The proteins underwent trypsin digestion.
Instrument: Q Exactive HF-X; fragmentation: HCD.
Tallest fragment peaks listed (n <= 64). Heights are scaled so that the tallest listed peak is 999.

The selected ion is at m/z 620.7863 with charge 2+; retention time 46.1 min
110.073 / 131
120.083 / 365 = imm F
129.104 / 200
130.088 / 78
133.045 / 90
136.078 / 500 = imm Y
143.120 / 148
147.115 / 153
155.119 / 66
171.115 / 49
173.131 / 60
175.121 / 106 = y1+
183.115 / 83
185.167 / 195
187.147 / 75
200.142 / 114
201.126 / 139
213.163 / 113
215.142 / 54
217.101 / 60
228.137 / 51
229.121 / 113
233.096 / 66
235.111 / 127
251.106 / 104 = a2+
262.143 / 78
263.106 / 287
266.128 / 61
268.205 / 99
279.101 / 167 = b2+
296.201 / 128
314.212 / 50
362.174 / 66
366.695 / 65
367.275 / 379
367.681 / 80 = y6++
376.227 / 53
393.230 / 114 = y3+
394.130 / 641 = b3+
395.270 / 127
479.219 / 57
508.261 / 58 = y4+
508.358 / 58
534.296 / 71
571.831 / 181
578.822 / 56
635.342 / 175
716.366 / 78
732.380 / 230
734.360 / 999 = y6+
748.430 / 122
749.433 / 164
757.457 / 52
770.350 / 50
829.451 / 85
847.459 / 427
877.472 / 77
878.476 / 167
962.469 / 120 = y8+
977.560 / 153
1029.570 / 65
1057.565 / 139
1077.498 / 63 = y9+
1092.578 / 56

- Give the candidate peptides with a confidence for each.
  YDDLPEDAFR (prob. 99%)